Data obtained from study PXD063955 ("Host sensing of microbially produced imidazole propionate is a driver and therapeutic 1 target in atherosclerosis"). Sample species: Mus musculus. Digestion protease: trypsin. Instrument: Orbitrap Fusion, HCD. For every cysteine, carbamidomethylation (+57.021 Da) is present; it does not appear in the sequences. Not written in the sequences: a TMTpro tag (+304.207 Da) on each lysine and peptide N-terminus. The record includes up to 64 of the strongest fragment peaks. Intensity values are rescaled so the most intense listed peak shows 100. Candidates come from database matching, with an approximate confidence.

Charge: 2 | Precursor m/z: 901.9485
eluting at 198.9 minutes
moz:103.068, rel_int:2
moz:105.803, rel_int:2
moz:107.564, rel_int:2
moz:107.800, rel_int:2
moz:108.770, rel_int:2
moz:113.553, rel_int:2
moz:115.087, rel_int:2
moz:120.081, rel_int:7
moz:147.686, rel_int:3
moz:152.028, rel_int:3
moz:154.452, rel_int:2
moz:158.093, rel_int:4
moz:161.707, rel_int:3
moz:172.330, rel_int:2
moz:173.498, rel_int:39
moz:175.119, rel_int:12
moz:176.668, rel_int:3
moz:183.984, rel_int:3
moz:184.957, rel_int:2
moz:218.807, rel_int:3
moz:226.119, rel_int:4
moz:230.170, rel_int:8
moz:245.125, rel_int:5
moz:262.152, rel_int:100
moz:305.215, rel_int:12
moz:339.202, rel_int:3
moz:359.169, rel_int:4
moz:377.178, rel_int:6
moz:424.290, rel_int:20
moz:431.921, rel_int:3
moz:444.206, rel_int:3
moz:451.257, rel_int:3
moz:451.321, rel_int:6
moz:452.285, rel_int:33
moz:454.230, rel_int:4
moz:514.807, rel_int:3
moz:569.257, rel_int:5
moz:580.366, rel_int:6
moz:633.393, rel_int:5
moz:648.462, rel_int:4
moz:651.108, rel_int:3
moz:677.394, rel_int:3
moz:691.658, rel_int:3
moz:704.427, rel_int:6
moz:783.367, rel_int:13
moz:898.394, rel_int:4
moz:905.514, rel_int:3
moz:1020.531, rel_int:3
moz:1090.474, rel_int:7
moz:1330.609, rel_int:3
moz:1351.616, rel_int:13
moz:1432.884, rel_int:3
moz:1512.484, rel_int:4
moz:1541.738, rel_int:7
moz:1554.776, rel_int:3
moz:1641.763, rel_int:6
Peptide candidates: {"FPQLDDTSFAN(+0.98)SR": 0.99}
Modified residues: deamidation on N11
Intensity explained: 63%
Bond coverage: 7 of 12
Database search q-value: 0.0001
Source protein: Fatty acid synthase (Fasn, P19096)
Protein's organism: Mus musculus
Neutral mass: 1801.882 Da
Order not fixed by the main ion series: P2-Q3, L4-D5, T7-A10
Explained peaks:
moz:103.068, rel_int:2, ann:unknown
moz:105.803, rel_int:2, ann:unknown
moz:107.564, rel_int:2, ann:unknown
moz:107.800, rel_int:2, ann:unknown
moz:108.770, rel_int:2, ann:unknown
moz:113.553, rel_int:2, ann:unknown
moz:115.087, rel_int:2, ann:unknown
moz:120.081, rel_int:7, ann:immonium F
moz:147.686, rel_int:3, ann:unknown
moz:152.028, rel_int:3, ann:unknown
moz:154.452, rel_int:2, ann:unknown
moz:158.093, rel_int:4, ann:y1-NH3
moz:161.707, rel_int:3, ann:unknown
moz:172.330, rel_int:2, ann:unknown
moz:173.498, rel_int:39, ann:unknown
moz:175.119, rel_int:12, ann:y1
moz:176.668, rel_int:3, ann:unknown
moz:183.984, rel_int:3, ann:unknown
moz:184.957, rel_int:2, ann:unknown
moz:218.807, rel_int:3, ann:unknown
moz:226.119, rel_int:4, ann:int(PQ)
moz:230.170, rel_int:8, ann:unknown
moz:245.125, rel_int:5, ann:y2-NH3
moz:262.152, rel_int:100, ann:y2
moz:305.215, rel_int:12, ann:intact tag
moz:339.202, rel_int:3, ann:int(PQL)
moz:359.169, rel_int:4, ann:y3-H2O
moz:377.178, rel_int:6, ann:y3
moz:424.290, rel_int:20, ann:a1
moz:431.921, rel_int:3, ann:unknown
moz:444.206, rel_int:3, ann:unknown
moz:451.257, rel_int:3, ann:unknown
moz:451.321, rel_int:6, ann:unknown
moz:452.285, rel_int:33, ann:b1
moz:454.230, rel_int:4, ann:int(PQLD)
moz:514.807, rel_int:3, ann:unknown
moz:569.257, rel_int:5, ann:int(PQLDD)
moz:580.366, rel_int:6, ann:unknown
moz:633.393, rel_int:5, ann:unknown
moz:648.462, rel_int:4, ann:unknown
moz:651.108, rel_int:3, ann:unknown
moz:677.394, rel_int:3, ann:b3
moz:691.658, rel_int:3, ann:unknown
moz:704.427, rel_int:6, ann:unknown
moz:783.367, rel_int:13, ann:y7
moz:898.394, rel_int:4, ann:y8
moz:905.514, rel_int:3, ann:b5
moz:1020.531, rel_int:3, ann:b6
moz:1090.474, rel_int:7, ann:unknown
moz:1330.609, rel_int:3, ann:unknown
moz:1351.616, rel_int:13, ann:y12
moz:1432.884, rel_int:3, ann:unknown
moz:1512.484, rel_int:4, ann:unknown
moz:1541.738, rel_int:7, ann:b11
moz:1554.776, rel_int:3, ann:unknown
moz:1641.763, rel_int:6, ann:unknown